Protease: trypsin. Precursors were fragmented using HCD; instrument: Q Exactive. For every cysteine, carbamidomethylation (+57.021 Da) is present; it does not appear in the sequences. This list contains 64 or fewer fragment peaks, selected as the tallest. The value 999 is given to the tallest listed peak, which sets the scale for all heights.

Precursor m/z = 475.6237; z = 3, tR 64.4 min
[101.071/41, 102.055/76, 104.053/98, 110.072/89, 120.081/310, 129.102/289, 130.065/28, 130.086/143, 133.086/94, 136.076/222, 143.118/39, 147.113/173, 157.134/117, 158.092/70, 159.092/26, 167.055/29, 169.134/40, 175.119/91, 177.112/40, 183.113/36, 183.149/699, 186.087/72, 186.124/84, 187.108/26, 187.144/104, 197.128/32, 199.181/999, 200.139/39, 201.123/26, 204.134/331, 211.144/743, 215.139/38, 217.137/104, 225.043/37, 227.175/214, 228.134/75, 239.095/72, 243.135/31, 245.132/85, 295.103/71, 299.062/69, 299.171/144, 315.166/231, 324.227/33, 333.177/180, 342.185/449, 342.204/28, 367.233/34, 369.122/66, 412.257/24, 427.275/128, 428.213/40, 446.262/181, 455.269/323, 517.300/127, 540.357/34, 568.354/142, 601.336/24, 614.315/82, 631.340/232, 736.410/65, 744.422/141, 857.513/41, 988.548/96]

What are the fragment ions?
  147.113 y1
  204.134 y2
  333.177 y3
  446.262 y4
  517.300 y5
  631.340 y6
  744.422 y7
  857.513 y8
  988.548 y9
  227.175 b2
  324.227 b3
  568.354 b5
  129.102 y1-H2O
  130.086 y1-NH3
  186.124 y2-H2O
  187.108 y2-NH3
  315.166 y3-H2O
  614.315 y6-NH3
  199.181 a2
  540.357 a5
  299.171 internal LNA
  342.185 internal PLM
  412.257 internal ILNA
  428.213 internal NALE
  455.269 internal IPLM
  102.055 Imm-E
  104.053 Imm-M

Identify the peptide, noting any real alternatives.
{"LIPLMILNALEGK": "very high, 99%"}

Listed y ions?
y1, y2, y3, y4, y5, y6, y7, y8 and y9.

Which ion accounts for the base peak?
m/z: 199.181 | Ion: a2 | Description: the first 2 residues (LI), charge 1+, minus CO